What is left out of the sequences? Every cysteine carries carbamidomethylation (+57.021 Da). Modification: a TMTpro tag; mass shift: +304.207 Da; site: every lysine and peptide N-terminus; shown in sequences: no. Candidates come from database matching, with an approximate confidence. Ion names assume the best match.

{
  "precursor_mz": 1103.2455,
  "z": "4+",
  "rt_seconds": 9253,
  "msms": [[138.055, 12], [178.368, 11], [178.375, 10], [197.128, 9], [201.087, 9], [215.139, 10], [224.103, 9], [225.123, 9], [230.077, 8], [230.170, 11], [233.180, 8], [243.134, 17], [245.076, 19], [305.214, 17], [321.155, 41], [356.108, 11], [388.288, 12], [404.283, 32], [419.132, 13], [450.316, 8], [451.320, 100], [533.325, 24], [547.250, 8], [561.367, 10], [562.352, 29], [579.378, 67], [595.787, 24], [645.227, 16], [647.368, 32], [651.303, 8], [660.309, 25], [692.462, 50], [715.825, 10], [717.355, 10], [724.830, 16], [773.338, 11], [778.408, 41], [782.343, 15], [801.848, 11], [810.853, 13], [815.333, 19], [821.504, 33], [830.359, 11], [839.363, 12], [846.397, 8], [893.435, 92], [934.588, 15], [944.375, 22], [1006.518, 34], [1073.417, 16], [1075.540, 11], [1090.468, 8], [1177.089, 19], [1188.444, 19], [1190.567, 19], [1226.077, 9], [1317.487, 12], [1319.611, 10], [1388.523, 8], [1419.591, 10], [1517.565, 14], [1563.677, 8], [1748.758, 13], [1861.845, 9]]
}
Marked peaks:
ion	m/z
int(EA)	201.087
int(LE-CO)	215.139
int(LE-H2O)	225.123
int(DGG)	230.077
int(LE)	243.134
int(DE)	245.076
cleaved tag	305.214
b1	404.283
int(PPGS(ph))	419.132
y1	451.320
b2	533.325
y2-H2O	561.367
y2-NH3	562.352
y2	579.378
int(PPGS(ph)PE)	645.227
b3	647.368
y3	692.462
b4	778.408
y4	821.504
b5	893.435
y5	934.588
b6	1006.518
b7-H3PO4	1075.540
y19-H3PO4^2	1177.089
b8-H3PO4	1190.567
y19^2	1226.077
b9-H3PO4	1319.611
b11-H3PO4	1563.677
b14-H3PO4	1748.758
b15-H3PO4	1861.845
Possible sequences:
#1 VENMDIS(ph)DEEDGGALPPGS(ph)PEGLEEDEAELELQK: firm
Modifications: phosphorylation on S7 and phosphorylation on S19 | Chemical formula: C167[13C]14H289N39[15N]4O77P2S | Calculated mass: 4408.9567 Da | Precursor mass error: -0.9 ppm | Cleavages seen: 12 of 33 | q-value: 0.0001 | From protein: U4/U6.U5 tri-snRNP-associated protein 1 (Sart1, Q9Z315) | Residues: 474-507 | Protein's organism: Mus musculus | Observed mass: 4408.953 Da

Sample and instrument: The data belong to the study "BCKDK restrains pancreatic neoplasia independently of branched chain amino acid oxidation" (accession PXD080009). Material from Mus musculus was analysed. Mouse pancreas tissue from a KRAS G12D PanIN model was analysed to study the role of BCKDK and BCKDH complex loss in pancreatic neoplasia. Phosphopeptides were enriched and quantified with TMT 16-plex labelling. Pancreas ground under liquid nitrogen, lysed with SDC, S-trap tryptic digestion, TMTpro 16-plex labelling, Fe-NTA phosphopeptide enrichment, nanoLC Orbitrap Fusion Lumos with FAIMS, DDA hrMS2. Conditions of this sample: material: pancreas tissue; extract: phosphopeptide enrichment (Fe-NTA). The digesting enzyme was trypsin. MS instrument: Orbitrap Fusion Lumos | fragmentation: HCD.